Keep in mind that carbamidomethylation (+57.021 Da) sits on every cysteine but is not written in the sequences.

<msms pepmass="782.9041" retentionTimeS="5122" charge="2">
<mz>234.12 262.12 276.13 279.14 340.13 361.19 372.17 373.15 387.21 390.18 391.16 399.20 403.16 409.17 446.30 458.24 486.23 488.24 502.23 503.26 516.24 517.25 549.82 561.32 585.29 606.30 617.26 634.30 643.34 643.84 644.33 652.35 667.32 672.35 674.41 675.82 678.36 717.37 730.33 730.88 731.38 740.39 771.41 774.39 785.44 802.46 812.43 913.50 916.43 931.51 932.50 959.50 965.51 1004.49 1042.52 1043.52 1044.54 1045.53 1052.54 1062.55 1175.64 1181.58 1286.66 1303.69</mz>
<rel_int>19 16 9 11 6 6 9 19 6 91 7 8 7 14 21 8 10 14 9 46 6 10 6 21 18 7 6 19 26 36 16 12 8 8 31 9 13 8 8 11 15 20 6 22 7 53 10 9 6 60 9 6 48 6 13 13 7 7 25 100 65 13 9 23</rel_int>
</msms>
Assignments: 234.12 = a(2) | 262.12 = b(2) | 276.13 = int FQ | 372.17 = b(3)-H2O | 373.15 = b(3)-NH3 | 390.18 = b(3) | 446.30 = y(4) | 486.23 = b(4)-NH3 | 502.23 = int QLME | 503.26 = b(4) | 561.32 = y(5) | 606.30 = a(5) | 634.30 = b(5) | 643.34 = y(11)-H2O++ | 643.84 = y(11)-NH3++ | 652.35 = y(11)++ | 674.41 = y(6) | 717.37 = y(12)-NH3++ | 774.39 = precursor-NH3++ | 785.44 = y(7)-NH3 | 802.46 = y(7) | 913.50 = y(8)-H2O | 931.51 = y(8) | 1004.49 = b(8) | 1044.54 = y(9)-H2O | 1045.53 = y(9)-NH3 | 1062.55 = y(9) | 1175.64 = y(10) | 1286.66 = y(11)-NH3 | 1303.69 = y(11)
Peptide matches:
  NFQLMEQLDSLVK | near certain
PTMs: none; Molecular formula: C69H113N17O22S; Share of listed intensity explained: 67%; Bond coverage: 8 of 12; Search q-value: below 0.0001; Neutral mass: 1563.794 Da

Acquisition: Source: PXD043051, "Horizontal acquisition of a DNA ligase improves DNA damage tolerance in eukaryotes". Sample origin: Adineta vaga. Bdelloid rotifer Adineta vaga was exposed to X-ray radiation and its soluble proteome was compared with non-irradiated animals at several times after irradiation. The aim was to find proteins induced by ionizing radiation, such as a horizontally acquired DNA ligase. The sample: material: whole animal soluble protein extract. The protease used was trypsin. MS instrument: timsTOF Pro.